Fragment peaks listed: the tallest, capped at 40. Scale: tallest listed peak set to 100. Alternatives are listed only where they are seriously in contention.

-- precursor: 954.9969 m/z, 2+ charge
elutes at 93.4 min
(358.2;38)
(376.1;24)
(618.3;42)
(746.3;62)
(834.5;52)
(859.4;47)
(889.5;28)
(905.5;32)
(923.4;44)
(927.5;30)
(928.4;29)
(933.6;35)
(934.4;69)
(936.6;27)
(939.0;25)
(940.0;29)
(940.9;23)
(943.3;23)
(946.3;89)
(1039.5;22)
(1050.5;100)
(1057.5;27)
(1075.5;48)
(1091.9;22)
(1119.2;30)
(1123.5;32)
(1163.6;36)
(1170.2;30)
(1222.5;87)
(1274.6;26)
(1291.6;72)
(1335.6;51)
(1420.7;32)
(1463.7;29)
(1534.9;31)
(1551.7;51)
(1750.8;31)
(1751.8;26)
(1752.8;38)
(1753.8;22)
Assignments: 358.2: b(1) | 618.3: b(3) | 746.3: b(4) | 834.5: y(7) | 859.4: b(5) | 946.3: precursor-H2O++ | 1050.5: y(9) | 1057.5: b(7)-H2O | 1075.5: b(7) | 1163.6: y(10) | 1222.5: b(8) | 1274.6: y(11)-NH3 | 1291.6: y(11) | 1335.6: b(9) | 1420.7: y(12) | 1463.7: b(10) | 1534.9: b(11) | 1551.7: y(13)
Rank 1: [+229.1629]-QMEQISQ[+0.9840]FLQAAER
Confidence in the match: 99%
Other contenders: n/a
Modified residues: a TMT 6/10/11-plex tag on the N-terminus and deamidation on Q7
Theoretical neutral mass: 1907.9614 Da
Error: +9.3 ppm
Matched intensity: 58%
Backbone bonds with an ion: 10 of 13
Species: Homo sapiens
Observed mass: 1907.979 Da

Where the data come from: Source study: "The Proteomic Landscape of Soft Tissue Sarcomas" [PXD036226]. Sample: Homo sapiens. Sample details: material: formalin-fixed paraffin-embedded tumour tissue; clinical group: soft tissue sarcoma; mixed: 10 sarcoma patient samples plus pooled reference; fraction: high-pH fraction 05. Enzyme used for proteolysis: trypsin. Run on Orbitrap Fusion Lumos, fragmented with CID. The fragment scans are low resolution (about ±0.5 m/z).